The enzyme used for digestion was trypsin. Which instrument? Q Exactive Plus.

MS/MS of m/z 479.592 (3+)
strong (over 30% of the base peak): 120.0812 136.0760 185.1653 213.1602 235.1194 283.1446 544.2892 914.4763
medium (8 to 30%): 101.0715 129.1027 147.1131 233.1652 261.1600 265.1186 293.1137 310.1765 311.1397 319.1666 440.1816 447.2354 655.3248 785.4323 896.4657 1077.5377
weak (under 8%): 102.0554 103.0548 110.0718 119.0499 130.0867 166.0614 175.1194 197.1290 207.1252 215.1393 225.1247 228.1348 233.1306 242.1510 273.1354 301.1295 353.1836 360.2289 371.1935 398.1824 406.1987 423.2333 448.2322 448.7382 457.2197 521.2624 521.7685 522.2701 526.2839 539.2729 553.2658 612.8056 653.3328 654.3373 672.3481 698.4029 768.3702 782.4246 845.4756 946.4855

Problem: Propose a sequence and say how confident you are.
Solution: VLFYELQPHYK
Certainty: 99%
Other possibilities: n/a

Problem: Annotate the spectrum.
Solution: immonium Q 101.0715 | immonium E 102.0554 | immonium H 110.0718 | immonium F 120.0812 | y1-H2O 129.1027 | y1-NH3 130.0867 | immonium Y 136.0760 | y1 147.1131 | a2 185.1653 | int. PH-CO 207.1252 | b2 213.1602 | int. LF-CO 233.1652 | int. PH 235.1194 | int. LQ 242.1510 | int. LF 261.1600 | int. YE-CO 265.1186 | int. HY-CO 273.1354 | int. FY-CO 283.1446 | int. YE 293.1137 | int. HY 301.1295 | y2 310.1765 | int. FY 311.1397 | int. ELQ-H2O 353.1836 | b3 360.2289 | int. ELQ 371.1935 | int. PHY 398.1824 | int. YEL 406.1987 | int. FYE 440.1816 | y3 447.2354 | y7-H2O^2 448.7382 | y8^2 539.2729 | y4 544.2892 | int. LFYE 553.2658 | y9^2 612.8056 | y5-NH3 655.3248 | y5 672.3481 | y6 785.4323 | y7-H2O 896.4657 | y7 914.4763 | y8 1077.5377